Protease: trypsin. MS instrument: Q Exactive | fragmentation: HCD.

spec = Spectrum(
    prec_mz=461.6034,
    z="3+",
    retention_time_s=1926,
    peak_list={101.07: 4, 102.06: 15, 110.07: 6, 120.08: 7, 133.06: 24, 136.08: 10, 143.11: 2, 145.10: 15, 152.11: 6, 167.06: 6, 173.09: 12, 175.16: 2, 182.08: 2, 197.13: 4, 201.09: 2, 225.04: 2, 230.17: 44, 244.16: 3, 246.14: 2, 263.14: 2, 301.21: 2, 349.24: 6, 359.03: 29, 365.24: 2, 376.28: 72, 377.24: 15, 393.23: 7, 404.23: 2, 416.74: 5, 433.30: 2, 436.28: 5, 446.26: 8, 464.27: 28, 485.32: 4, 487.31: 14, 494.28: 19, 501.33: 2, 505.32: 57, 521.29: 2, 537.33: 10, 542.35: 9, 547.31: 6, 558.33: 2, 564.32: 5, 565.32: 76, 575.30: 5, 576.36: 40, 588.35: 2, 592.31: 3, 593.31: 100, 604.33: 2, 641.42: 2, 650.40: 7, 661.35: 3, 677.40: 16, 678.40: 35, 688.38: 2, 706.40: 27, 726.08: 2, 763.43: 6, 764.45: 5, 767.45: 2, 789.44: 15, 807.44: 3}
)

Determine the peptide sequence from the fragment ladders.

Charge 3+ and m/z 461.6034 put the neutral mass of the precursor at 1381.788 Da.

The y series is read from the C-terminus and starts from water plus a proton (19.018):
y1 376.28: +357.26 = K(+229.16)
y2 505.32: +129.04 = E
y3 576.36: +71.04 = A
y4 677.40: +101.04 = T
Whole peptide (MH+) minus the last y ion: 705.40 = a gap (residues unknown)

From a start of one proton (1.007), the b ions read from the N-terminal end:
b1 377.24: +376.23 = F with the terminal +229.16
b2 464.27: +87.03 = S
b3 593.31: +129.04 = E
b4 706.40: +113.09 = L/I
b5 807.44: +101.04 = T
How far from the last b ion to MH+ minus water? 557.35 = a gap (residues unknown)

Peptide matched to the spectrum: (+229.16)-FSELTAEK(+229.16), computed mass 1381.786 Da. The masses do not tell L from I, so that choice is not read from the ladders.

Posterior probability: 0.99
Assignments: imm E 102.06 | imm F 120.08 | int TA-CO 145.10 | int TA 173.09 | int AE 201.09 | intact tag 230.17 | y2-H2O++ 244.16 | a1 349.24 | y1 376.28 | b1 377.24 | a2 436.28 | b2-H2O 446.26 | b2 464.27 | y2-H2O 487.31 | y2 505.32 | a3 565.32 | b3-H2O 575.30 | y3 576.36 | b3 593.31 | y4 677.40 | a4 678.40 | b4-H2O 688.38 | b4 706.40 | b5-H2O 789.44 | b5 807.44